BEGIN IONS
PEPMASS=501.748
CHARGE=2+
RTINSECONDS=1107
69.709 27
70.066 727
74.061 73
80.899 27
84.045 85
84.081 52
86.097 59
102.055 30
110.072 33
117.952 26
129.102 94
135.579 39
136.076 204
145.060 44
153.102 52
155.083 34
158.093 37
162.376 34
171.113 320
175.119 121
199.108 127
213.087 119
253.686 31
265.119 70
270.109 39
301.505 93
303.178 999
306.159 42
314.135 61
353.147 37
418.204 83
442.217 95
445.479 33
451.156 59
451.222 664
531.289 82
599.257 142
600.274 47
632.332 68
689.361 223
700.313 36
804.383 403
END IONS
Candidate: TPN[Deamidated]GTIDQR
Reliability: almost certain
Explained intensity: 79%; Cleavages seen: 8 of 8; Precursor neutral mass: 1001.481 Da; Order taken from the database: none
Assignments: y2 303.18 | imm P 70.07 | y8++ 451.22 | y7 804.38 | a2 171.11 | y6 689.36 | b2 199.11 | y1 175.12 | int. PN[Deamidated] 213.09 | y8-H2O++ 442.22 | imm Q-NH3 84.05 | y3 418.20 | y4 531.29 | a1 74.06 | y5 632.33 | b3 314.14 | imm L/I 86.10 | int. PN[Deamidated]G 270.11 | b4-H2O 353.15 | y1-NH3 158.09 | b7 700.31

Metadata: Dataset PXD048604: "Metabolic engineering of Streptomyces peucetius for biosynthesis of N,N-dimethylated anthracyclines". The sample derives from Streptomyces peucetius subsp. caesius. The digestion used trypsin. MS2 spectra: HCD, acquired on Q Exactive HF.